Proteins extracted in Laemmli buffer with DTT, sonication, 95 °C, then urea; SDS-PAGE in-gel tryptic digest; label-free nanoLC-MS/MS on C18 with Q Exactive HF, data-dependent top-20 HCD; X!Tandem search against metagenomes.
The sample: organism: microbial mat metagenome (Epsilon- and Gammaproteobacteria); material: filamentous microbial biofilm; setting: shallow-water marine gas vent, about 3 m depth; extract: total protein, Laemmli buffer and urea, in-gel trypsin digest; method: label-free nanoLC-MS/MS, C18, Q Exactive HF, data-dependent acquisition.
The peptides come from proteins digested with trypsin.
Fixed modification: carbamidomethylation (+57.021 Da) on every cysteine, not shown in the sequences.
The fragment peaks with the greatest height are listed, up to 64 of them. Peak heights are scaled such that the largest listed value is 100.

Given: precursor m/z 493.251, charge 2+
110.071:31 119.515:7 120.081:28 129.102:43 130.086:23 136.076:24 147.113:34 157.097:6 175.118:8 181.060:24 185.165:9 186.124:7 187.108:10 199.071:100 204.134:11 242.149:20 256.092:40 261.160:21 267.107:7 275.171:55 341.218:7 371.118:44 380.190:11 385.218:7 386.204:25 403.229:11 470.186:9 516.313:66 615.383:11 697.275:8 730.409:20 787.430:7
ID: TN[-17.0265]GDVIQAGK (prob. 0.75)
Neutral mass: 984.487 Da
Peak annotations: 147.113 is y1, 204.134 is y2, 275.171 is y3, 403.229 is y4, 516.313 is y5, 615.383 is y6, 730.409 is y7, 787.430 is y8, 199.071 is b2, 256.092 is b3, 371.118 is b4, 470.186 is b5, 129.102 is y1-H2O, 130.086 is y1-NH3, 186.124 is y2-H2O, 187.108 is y2-NH3, 385.218 is y4-H2O, 386.204 is y4-NH3, 181.060 is b2-H2O, 242.149 is internal-IQ, 341.218 is internal-VIQ